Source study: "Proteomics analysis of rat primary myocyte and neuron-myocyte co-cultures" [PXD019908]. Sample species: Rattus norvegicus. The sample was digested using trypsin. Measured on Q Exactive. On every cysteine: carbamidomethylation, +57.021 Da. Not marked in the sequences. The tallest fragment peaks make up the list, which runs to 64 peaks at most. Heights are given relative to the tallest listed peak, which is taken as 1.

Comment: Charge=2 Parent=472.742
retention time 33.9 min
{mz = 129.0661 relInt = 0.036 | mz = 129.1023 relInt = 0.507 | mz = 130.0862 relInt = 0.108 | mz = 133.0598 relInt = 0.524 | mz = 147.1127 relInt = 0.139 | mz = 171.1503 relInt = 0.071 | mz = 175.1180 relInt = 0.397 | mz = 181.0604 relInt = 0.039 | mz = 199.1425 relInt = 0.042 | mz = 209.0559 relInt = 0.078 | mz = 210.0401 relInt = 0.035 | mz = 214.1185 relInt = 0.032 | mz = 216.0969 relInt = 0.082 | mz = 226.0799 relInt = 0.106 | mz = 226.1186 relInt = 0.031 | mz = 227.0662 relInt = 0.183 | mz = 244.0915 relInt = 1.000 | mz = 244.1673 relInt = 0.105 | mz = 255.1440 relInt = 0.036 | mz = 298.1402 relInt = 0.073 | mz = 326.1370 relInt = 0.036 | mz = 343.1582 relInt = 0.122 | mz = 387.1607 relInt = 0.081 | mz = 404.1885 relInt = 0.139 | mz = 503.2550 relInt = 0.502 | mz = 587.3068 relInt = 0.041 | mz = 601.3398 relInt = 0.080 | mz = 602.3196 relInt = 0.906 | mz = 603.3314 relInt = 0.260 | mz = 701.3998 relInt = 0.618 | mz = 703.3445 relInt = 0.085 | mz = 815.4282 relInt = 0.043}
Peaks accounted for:
| m/z | ion |
|---|---|
| 175.1180 | y1 |
| 404.1885 | y3 |
| 503.2550 | y4 |
| 602.3196 | y5 |
| 701.3998 | y6 |
| 244.0915 | b2 |
| 343.1582 | b3 |
| 387.1607 | y3-NH3 |
| 226.0799 | b2-H2O |
| 227.0662 | b2-NH3 |
| 326.1370 | b3-NH3 |
| 216.0969 | a2 |
| 171.1503 | int. VV-CO |
| 199.1425 | int. VV |
| 214.1185 | int. VN |
Putative peptide: DQVVVNDR (secure)
PTMs: none | Explained intensity: 66% | Cleavages seen: 5 of 7 | Protein match: Tissue alpha-L-fucosidase (Fuca1, P17164) | Protein positions: 253-260 | Protein's organism: Rattus norvegicus | Measured neutral mass: 943.469 Da